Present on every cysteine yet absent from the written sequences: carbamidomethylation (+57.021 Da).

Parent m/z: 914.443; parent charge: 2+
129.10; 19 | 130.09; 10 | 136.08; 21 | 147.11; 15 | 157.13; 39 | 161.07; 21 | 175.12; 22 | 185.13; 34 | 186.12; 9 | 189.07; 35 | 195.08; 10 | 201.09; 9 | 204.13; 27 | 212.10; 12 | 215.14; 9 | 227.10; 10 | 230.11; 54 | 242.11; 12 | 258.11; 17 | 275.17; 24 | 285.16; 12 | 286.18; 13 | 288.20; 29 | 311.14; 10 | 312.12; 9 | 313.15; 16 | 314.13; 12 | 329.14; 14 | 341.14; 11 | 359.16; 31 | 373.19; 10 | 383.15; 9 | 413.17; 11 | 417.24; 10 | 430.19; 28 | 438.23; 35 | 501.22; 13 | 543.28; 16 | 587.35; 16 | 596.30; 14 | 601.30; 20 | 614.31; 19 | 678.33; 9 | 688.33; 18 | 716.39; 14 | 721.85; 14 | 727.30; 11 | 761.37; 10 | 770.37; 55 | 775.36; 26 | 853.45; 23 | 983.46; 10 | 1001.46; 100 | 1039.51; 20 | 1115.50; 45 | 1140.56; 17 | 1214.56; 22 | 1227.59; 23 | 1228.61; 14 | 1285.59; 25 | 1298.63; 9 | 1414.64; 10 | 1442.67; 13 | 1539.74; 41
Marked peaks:
m/z 147.11: y1
m/z 204.13: y2
m/z 275.17: y3
m/z 438.23: y4
m/z 601.30: y5
m/z 688.33: y6
m/z 775.36: y7
m/z 1001.46: y9
m/z 501.22: y9^2
m/z 1115.50: y10
m/z 1214.56: y11
m/z 1285.59: y12
m/z 1414.64: y13
m/z 185.13: b2
m/z 286.18: b3
m/z 543.28: b5
m/z 614.31: b6
m/z 1140.56: b11
m/z 1227.59: b12
m/z 129.10: y1-18
m/z 130.09: y1-17
m/z 186.12: y2-18
m/z 983.46: y9-18
m/z 596.30: b6-18
m/z 157.13: a2
m/z 201.09: int EA
m/z 212.10: int NP
m/z 215.14: int IT
m/z 227.10: int PE
m/z 230.11: int TQ
m/z 258.11: int QE
m/z 285.16: int AVN
m/z 311.14: int QEA-18
m/z 314.13: int PES
m/z 329.14: int QEA
m/z 341.14: int NPE
m/z 359.16: int TQE
m/z 430.19: int TQEA
m/z 136.08: Y immonium
Call: AITQEAVNPESSYYAGK
Probability: 0.99
PTMs: none | Elemental formula: C80H122N20O29 | Theoretical neutral mass: 1826.8687 Da | Explained intensity: 66% | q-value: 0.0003 | Measured neutral mass: 1826.871 Da | Residues whose order the peaks leave open: A1-I2, P9-E10

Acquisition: Sample conditions: organism: human gut metagenome; material: feces. Protein digestion was performed with trypsin. Acquisition was done on Q Exactive HF.